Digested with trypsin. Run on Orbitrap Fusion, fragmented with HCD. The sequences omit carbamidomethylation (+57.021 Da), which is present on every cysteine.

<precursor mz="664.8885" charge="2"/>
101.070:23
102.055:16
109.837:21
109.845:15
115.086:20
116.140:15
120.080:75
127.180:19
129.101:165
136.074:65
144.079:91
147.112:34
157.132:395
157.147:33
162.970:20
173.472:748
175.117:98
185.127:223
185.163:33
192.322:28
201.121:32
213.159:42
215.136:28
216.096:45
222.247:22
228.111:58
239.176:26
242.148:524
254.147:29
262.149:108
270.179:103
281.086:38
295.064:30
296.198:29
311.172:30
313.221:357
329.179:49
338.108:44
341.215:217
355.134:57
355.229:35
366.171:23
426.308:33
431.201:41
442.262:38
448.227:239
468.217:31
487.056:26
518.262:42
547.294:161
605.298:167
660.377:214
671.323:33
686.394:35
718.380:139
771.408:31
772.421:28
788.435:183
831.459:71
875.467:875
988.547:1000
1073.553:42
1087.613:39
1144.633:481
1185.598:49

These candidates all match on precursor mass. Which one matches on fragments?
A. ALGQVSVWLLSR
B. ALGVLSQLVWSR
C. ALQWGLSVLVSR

Option B: ALGVLSQLVWSR. Per candidate, the matched b and y ions number 6 for A, 13 for B and 4 for C.

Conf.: 0.99
Peak identities: imm Q (101.070), a2+ (157.132), y1+ (175.117), b2+ (185.127), internal VL-CO (185.163), internal LS (201.121), internal VL (213.159), internal SQ (216.096), b3+ (242.148), y2+ (262.149), internal LGV (270.179), a4+ (313.221), internal LSQ (329.179), b4+ (341.215), y3-NH3+ (431.201), internal LSQL (442.262), y3+ (448.227), y4+ (547.294), y5+ (660.377), y6-NH3+ (771.408), y6+ (788.435), y7+ (875.467), y8+ (988.547), y9+ (1087.613), y10+ (1144.633)